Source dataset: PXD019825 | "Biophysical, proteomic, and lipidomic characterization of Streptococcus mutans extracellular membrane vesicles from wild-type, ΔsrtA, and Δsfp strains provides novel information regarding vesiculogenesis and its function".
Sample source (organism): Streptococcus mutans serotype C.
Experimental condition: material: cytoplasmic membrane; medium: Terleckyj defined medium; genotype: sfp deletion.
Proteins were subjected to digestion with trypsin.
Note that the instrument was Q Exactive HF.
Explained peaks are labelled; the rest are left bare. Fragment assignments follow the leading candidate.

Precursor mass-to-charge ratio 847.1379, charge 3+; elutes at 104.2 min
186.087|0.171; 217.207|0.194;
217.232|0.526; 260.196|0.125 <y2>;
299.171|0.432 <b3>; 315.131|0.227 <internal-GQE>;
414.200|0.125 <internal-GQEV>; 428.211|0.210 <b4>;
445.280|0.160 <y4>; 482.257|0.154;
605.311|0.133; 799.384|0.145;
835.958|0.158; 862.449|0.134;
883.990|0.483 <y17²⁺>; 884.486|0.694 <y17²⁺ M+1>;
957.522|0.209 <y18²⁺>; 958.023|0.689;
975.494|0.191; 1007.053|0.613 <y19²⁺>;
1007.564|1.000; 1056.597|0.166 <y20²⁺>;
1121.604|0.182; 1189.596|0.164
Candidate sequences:
* LGQEVVFPGVTRGEQLEAAINALK (0.90)
Elemental formula: C113H187N31O35; Source protein: Phosphoglycerate kinase (pgk, A0AAX1K193); Location: 85-108; Taxon: Streptococcus mutans; Measured neutral mass: 2538.392 Da; Order taken from the database: L1-Q3, P8-I20, N21-A22, L23-K24